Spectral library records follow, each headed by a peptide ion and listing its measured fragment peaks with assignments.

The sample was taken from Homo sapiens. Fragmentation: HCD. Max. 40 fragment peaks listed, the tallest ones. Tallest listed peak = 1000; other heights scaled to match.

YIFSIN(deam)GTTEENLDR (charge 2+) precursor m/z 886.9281
110.072=41
120.081=146 immonium F
129.066=104
134.994=96
136.076=334 immonium Y
146.093=44
175.119=144 y1
178.053=101
210.025=92
235.108=40 int(FS)
240.098=110
243.134=86
245.077=115
249.160=371 a2
257.125=46
277.155=422 b2
330.182=106
337.187=40
493.245=216 b4-H2O
511.255=86 b4
631.797=99 y11(2+)
632.337=155
646.314=79 y5
730.838=44
731.404=75
748.846=71 y13(2+)
766.467=81
876.407=135 y7
946.768=126
947.099=40
977.450=101 y8
985.126=85
1017.484=40
1028.573=43
1029.573=43
1034.477=234 y9
1149.502=1000 y10
1262.587=157 y11
1349.619=284 y12
1496.689=173 y13
Confidence in the match: confident, 99%

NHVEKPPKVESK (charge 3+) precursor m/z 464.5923
110.071=307 immonium H
129.102=946 y1-H2O
130.086=208 y1-NH3
147.113=231 y1
166.061=112
201.123=100 int(VE-CO)
207.088=119
209.139=115 int(HV-CO)
224.114=169 a2
226.155=126 int(KP)
229.118=79 int(VE)
234.144=418 y2
235.082=604 b2-NH3
237.134=123 int(HV)
240.134=234
252.109=1000 b2
323.207=228 int(KPP)
334.150=122 b3-NH3
345.176=122 y3-H2O
351.177=333 b3
353.187=87 b6(2+)
363.186=117 y3
392.731=344 y7(2+)
426.578=260 y11(3+)
429.906=86
453.241=80
453.574=115
454.265=133 int(VEKP)
456.780=91 y8(2+)
458.916=193 prec-NH3(3+)
462.255=226 y4
480.219=158 b4
551.317=129 int(PPKVE)
570.833=159 y10(2+)
590.351=143 y5
656.360=100
669.390=76 y6-H2O
676.326=82
687.402=569 y6
784.455=659 y7
Confidence in the match: confident, 99%

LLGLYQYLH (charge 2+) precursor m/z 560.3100
86.097=1000 immonium L/I
110.071=32 immonium H
120.081=325
130.065=40
133.061=37
136.076=257 immonium Y
156.076=223 y1
159.092=77
166.086=70
169.134=30
170.060=35
171.113=95 int(LG)
171.149=91
183.149=103
185.128=84
199.180=458 a2
211.144=166
215.139=40
227.175=152 b2
233.165=35
242.150=35
261.159=33
263.138=30
267.138=36
269.161=32 y2
279.133=78
284.196=86 b3
292.129=104 int(YQ)
324.228=38
432.224=70 y3
434.217=31
455.188=28 int(YQY)
523.896=89
524.889=132
542.899=31
620.297=78
723.347=68 y5
733.377=65
893.455=78 y7
1008.522=35
Confidence in the match: fairly confident, 90%

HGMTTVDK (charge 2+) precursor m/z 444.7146
110.072=285 immonium H
129.102=127 y1-H2O
130.086=96 y1-NH3
147.113=143 y1
149.045=48
167.055=127
188.103=27
195.088=135 b2
216.098=28
225.043=54
226.119=38
244.130=34 y2-H2O
262.140=174 y2
308.117=61 b3-H2O
324.987=32
326.127=47 b3
341.017=67
342.997=54
359.028=1000
361.207=28 y3
373.154=32
389.993=35
409.165=40 b4-H2O
429.088=48
435.709=36 prec-H2O(2+)
462.254=26 y4
472.223=27
473.308=90
492.201=45
510.213=106 b5-H2O
528.224=65 b5
563.304=29 y5
572.375=50
599.294=28 a6
609.281=75 b6-H2O
627.291=49 b6
671.443=38
694.347=57 y6
742.319=112 b7
751.364=218 y7
Confidence in the match: confident, 99%

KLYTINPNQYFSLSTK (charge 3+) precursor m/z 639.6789
120.082=296 immonium F
129.103=357 y1-H2O
136.077=549 immonium Y
147.114=155 y1
167.083=112
187.145=112
212.105=393 int(NP)
219.151=115
247.146=171
248.164=163 y2
323.138=205
335.195=354 y3
340.165=232 int(PNQ)
360.195=99
405.254=144 b3
437.222=91
441.179=167
448.280=188 y4
488.296=103
492.250=98 int(YTIN)
506.303=167 b4
535.313=587 y5
536.799=102 b9(2+)
537.299=128 b9(2+) M+1
584.289=138 y10-NH3(2+)
592.806=242 y10(2+)
619.387=400 b5
682.382=1000 y6
698.393=151
716.405=338 b6-NH3
718.396=214
733.430=600 b6
750.360=106
845.447=701 y7
944.525=112 b8
956.479=167 y8-NH3
973.508=311 y8
1072.581=104 b9
1081.516=110
1087.543=115 y9
Confidence in the match: confident, 99%

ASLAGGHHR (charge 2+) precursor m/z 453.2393
110.072=30 immonium H
131.082=77 a2
157.134=45 int(LA-CO)
159.076=92 b2
173.128=111 int(SL-CO)
175.119=213 y1
185.128=32 int(LA)
201.123=56 int(SL)
225.122=35
226.155=28
254.150=382 b3-H2O
272.160=140 b3
282.143=150 y5(2+)
295.151=42 y2-NH3
308.657=40
312.178=156 y2
315.203=24 a4
317.662=345 y6(2+)
343.199=28 b4
365.199=45
374.204=265 y7(2+)
408.715=54 y8-H2O(2+)
417.719=170 y8(2+)
432.210=23 y3-NH3
444.233=103 prec-H2O(2+)
449.236=67 y3
454.972=172
464.968=43
506.258=124 y4
545.271=26
546.252=51 y5-NH3
563.280=951 y5
566.306=35 a7
594.298=29 b7
616.305=34
617.292=55 y6-NH3
634.317=1000 y6
731.359=36 b8
747.400=208 y7
834.435=34 y8
Confidence in the match: confident, 99%